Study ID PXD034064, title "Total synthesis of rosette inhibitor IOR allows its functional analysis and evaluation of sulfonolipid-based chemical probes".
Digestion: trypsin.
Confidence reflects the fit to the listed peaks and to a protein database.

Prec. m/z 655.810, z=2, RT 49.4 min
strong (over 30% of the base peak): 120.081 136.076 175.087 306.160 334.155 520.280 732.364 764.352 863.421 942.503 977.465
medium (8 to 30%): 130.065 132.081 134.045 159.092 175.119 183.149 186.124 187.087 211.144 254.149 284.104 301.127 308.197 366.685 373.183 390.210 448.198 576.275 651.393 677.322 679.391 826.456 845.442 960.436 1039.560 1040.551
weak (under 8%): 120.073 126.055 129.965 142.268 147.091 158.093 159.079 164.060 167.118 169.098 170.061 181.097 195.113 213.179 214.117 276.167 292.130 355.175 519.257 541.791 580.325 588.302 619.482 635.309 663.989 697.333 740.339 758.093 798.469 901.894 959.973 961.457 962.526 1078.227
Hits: {"FWNVSTGENTR": 0.99}
PTMs: none
Theoretical neutral mass: 1309.6051 Da
Cleavages seen: 9 of 10
Measured neutral mass: 1309.605 Da
Ion assignments:
120.081	imm F
158.093	y1-NH3
159.092	imm W
175.119	y1
186.124	int. NV-CO
214.117	int. NV
276.167	y2
301.127	int. WN
306.160	a2
334.155	b2
373.183	y3-NH3
390.210	y3
448.198	b3
519.257	y4
576.275	y5
677.322	y6
764.352	y7
863.421	y8
960.436	y9-NH3
977.465	y9